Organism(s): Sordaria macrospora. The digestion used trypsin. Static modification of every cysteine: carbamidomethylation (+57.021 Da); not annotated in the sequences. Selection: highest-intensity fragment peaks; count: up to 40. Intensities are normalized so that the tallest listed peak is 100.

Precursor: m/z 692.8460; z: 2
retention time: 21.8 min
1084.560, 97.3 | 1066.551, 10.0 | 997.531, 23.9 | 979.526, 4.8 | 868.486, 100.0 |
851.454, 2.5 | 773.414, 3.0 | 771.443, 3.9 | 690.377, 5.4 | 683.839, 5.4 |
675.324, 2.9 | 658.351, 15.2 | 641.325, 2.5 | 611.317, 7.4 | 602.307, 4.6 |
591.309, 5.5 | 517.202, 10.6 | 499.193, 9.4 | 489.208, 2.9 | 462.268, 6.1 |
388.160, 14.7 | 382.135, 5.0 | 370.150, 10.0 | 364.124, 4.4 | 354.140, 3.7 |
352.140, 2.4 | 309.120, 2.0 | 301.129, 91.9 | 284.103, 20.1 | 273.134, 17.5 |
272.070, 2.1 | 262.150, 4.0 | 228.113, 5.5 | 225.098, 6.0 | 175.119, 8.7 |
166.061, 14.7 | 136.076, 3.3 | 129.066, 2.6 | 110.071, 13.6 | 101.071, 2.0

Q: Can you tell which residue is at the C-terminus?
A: Arginine (R).

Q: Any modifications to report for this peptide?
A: No.

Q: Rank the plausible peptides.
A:
  YHSEPLPSAVER (confidence 0.99)

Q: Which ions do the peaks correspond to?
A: y1 +R (175.119); y6 (658.351); y7 +L (771.443); y8 +P (868.486); y9 +E (997.531); y10 +S (1084.560); y11++ +H (611.317); b2 +YH (301.129); b3 +S (388.160); b4 +E (517.202); y6-NH3 (641.325); y8-NH3 (851.454); y9-H2O (979.526); y10-H2O (1066.551); y11-H2O++ (602.307); b3-H2O (370.150); b4-H2O (499.193); a2 (273.134); a4 (489.208); parent-H2O++ (683.839); int(HS) (225.098); int(HSE) (354.140); immonium H (110.071); immonium Y (136.076)

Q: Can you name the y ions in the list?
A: y1, y6, y7, y8, y9, y10 and y11.